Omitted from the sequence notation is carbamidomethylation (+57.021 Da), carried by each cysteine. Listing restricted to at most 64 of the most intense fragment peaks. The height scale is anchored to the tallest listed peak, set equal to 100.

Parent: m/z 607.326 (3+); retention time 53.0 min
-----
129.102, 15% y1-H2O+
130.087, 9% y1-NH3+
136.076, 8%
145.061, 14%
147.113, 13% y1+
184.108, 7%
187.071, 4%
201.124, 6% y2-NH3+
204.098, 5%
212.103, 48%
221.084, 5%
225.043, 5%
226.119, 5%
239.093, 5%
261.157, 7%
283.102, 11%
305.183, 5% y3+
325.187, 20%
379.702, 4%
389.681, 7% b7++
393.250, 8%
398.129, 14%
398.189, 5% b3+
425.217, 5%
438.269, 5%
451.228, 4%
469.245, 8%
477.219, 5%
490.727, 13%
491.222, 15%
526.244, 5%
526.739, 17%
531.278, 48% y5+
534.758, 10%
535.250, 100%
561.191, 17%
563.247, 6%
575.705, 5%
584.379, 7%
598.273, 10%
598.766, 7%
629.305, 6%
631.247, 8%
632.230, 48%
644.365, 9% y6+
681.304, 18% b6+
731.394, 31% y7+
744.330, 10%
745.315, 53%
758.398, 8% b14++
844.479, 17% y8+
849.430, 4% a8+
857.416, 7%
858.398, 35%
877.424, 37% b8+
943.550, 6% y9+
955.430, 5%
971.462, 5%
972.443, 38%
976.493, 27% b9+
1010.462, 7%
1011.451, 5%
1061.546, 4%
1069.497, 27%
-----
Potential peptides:
#1 M[Oxidation]IHPEGPVVISIPESAK | 0.85
#2 MIH[Oxidation]PEGPVVISIPESAK | 0.15
Same sequence; the site is what is uncertain.
PTMs: oxidation on M1 | Bond coverage: 10 of 16 | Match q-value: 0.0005 | Taxon: Aspergillus oryzae

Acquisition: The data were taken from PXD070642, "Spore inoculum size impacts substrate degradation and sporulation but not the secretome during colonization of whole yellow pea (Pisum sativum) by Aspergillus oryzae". Species in the dataset: Lathyrus oleraceus and Aspergillus oryzae RIB40. Conditions of this sample: material: aqueous extract of colonized pea; time: 7 days; medium: whole yellow pea (solid-state fermentation). Digestion: trypsin. Acquired on Orbitrap Exploris 480.